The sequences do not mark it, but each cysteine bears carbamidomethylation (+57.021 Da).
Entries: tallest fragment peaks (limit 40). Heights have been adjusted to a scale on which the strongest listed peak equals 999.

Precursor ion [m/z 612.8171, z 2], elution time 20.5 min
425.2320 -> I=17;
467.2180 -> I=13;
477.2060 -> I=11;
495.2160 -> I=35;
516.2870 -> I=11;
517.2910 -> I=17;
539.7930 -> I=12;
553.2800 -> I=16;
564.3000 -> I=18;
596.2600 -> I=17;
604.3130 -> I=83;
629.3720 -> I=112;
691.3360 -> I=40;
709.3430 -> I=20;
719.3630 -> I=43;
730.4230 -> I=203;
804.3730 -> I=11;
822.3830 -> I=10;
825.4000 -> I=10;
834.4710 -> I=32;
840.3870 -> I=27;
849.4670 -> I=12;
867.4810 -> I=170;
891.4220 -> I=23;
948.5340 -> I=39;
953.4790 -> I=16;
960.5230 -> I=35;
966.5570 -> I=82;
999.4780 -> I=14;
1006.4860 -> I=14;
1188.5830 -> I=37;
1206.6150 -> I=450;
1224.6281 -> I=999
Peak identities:
* 516.29 = y4+
* 629.37 = y5+
* 730.42 = y6+
* 867.48 = y7+
* 966.56 = y8+
* 495.22 = b4+
* 596.26 = b5+
* 709.34 = b6+
* 840.39 = b7+
* 953.48 = b8+
* 849.47 = y7-H2O+
* 425.23 = y7-H2O++
* 948.53 = y8-H2O+
* 539.79 = y9-NH3++
* 477.21 = b4-H2O+
* 691.34 = b6-H2O+
* 822.38 = b7-H2O+
* 467.22 = a4+
* 604.31 = precursor-NH3++
* 1224.63 = precursor+
Proposed sequence: EEVHTLMIPR, probability 99%
Error: -11.1 ppm
Intensity explained: 73%
Cleavages seen: 7 of 9
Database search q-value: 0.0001
Order not shown by the fragments: P9-R10

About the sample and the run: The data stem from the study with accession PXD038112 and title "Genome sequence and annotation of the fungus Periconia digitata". Species sampled: Periconia digitata. Experimental condition: strain: Y3 (CNCM I-4278); material: mycelium. Enzyme used for proteolysis: trypsin. Measured on timsTOF Pro.